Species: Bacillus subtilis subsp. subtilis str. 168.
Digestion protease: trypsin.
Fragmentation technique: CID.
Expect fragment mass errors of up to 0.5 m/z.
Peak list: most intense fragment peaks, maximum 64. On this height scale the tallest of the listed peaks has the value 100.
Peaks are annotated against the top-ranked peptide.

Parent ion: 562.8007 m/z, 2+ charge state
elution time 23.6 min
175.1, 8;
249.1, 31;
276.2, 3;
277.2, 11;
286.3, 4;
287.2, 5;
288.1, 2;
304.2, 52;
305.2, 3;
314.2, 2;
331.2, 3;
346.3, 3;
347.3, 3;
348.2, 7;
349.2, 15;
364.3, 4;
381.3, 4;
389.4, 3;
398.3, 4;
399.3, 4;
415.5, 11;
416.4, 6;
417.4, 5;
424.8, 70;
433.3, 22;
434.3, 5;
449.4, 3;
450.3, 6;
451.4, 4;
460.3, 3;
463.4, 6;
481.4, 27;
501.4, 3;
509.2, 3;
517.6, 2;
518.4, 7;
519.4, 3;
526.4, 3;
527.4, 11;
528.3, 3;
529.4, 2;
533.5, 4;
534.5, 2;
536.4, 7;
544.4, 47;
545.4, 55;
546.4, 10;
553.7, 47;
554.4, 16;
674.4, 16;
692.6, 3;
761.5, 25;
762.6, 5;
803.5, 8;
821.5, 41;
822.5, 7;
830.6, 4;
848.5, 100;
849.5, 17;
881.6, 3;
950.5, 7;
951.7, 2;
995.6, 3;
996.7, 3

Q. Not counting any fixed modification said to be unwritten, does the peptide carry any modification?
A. No reportable modification.

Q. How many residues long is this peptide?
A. Length: 9 residues.

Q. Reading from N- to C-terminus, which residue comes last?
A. R = arginine.

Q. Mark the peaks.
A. y1 = 175.1, y2 = 304.2, y3 = 433.3, y5 = 674.4, y6 = 761.5, y6++ = 381.3, y7 = 848.5, y7++ = 424.8, y8++ = 481.4, b2 = 277.2, b3 = 364.3, b6 = 692.6, b7 = 821.5, b8 = 950.5, y2-H2O = 286.3, y2-NH3 = 287.2, y7-H2O = 830.6, b3-H2O = 346.3, b7-H2O = 803.5, a2 = 249.1, p-H2O++ = 553.7, y3 iso1 = 434.3, y6 iso1 = 762.6, b7 iso1 = 822.5, y7 iso1 = 849.5, b8 iso1 = 951.7

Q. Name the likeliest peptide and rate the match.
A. YLSSLKEER [98%]

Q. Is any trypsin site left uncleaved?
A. 1, C-terminal to K6.

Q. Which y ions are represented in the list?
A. y1, y2, y3, y5, y6, y7 and y8.

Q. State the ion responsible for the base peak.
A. Identity of m/z 848.5: y7 - the last 7 residues (SSLKEER), charge 1+.

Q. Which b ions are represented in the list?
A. b2, b3, b6, b7 and b8.